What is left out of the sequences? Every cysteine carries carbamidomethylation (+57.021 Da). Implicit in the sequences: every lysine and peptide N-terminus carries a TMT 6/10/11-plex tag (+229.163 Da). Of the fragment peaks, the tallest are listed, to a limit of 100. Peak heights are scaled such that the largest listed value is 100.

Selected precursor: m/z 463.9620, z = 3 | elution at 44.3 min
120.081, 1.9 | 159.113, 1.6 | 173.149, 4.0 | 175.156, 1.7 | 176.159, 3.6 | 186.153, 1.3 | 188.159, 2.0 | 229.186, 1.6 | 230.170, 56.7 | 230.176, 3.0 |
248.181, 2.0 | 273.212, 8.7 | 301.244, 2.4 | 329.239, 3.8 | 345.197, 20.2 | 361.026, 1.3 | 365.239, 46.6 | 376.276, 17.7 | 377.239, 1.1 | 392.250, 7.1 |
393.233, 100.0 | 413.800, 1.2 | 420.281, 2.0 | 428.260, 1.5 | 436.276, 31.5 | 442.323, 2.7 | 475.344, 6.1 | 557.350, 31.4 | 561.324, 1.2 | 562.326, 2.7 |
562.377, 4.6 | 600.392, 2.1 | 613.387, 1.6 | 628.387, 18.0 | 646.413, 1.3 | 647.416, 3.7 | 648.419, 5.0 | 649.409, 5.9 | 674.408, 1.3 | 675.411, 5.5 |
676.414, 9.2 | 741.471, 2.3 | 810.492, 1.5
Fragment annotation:
- y1 +K, 376.276
- y2 +V, 475.344
- y3 +S, 562.377
- y4 +S, 649.409
- b1 +V, 329.239
- b2 +L, 442.323
- b3 +D, 557.350
- b4 +A, 628.387
- b5 +L, 741.471
- b6-H2O, 810.492
- a1, 301.244
- a4, 600.392
- tag ion, 230.170
Likeliest peptide: VLDALSSVK 0.99
Precursor mass error: -0.2 ppm
Cleavages seen: 8 of 8
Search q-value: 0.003
Taxon: Rattus norvegicus
Measured neutral mass: 1388.864 Da

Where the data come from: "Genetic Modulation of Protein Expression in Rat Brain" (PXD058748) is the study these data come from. Sampled organism(s): Rattus norvegicus. Brain proteomes of two parental rat strains and 29 HXB/BXH recombinant inbred strains were profiled by TMT-based proteomics to map genetic regulation of protein expression. Runs are fractions of pooled TMT-labelled samples, so individual strains are mixed within each run. Sample details: material: whole brain. The protease used was trypsin. Run on Orbitrap Fusion, fragmented with HCD.